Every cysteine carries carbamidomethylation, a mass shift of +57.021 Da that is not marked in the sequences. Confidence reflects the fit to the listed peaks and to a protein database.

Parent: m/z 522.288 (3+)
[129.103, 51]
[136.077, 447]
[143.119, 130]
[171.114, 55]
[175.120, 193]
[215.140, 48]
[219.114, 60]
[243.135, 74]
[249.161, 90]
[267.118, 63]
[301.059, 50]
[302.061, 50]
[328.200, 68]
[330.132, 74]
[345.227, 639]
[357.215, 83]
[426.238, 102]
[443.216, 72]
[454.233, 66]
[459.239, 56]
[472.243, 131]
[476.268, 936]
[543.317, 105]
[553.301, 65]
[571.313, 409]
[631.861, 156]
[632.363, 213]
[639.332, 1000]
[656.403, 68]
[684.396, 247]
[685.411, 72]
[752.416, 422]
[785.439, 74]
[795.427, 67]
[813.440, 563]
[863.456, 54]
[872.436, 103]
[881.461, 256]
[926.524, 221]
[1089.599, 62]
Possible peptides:
1. KIDDVLELYMGIR - 99%
Mods: none | Molecular formula: C70H117N17O21S | Calculated monoisotopic mass: 1563.8331 Da | Share of listed intensity explained: 86% | Backbone bonds with an ion: 9 of 12 | Protein's organism: Homo sapiens | Measured neutral mass: 1563.842 Da | Residues whose order the peaks leave open: K1-D3, G11-I12
Ion assignments: y5 at 639.332, y4 at 476.268, y3 at 345.227, b7 at 813.440, imm. Y at 136.077, y6 at 752.416, b5 at 571.313, y7 at 881.461, b6 at 684.396, b8 at 926.524, y1 at 175.120, b4 at 472.243, int. GI-CO at 143.119, a5 at 543.317, b3 at 357.215, int. DDV at 330.132, int. LE at 243.135, int. IDDV at 443.216, a6 at 656.403, y3-NH3 at 328.200, b7-H2O at 795.427, b4-H2O at 454.233, b5-H2O at 553.301, b9 at 1089.599, y4-NH3 at 459.239, int. GI at 171.114, y7-H2O at 863.456, int. LE-CO at 215.140

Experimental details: The sample originates from Homo sapiens. Fragmented by HCD.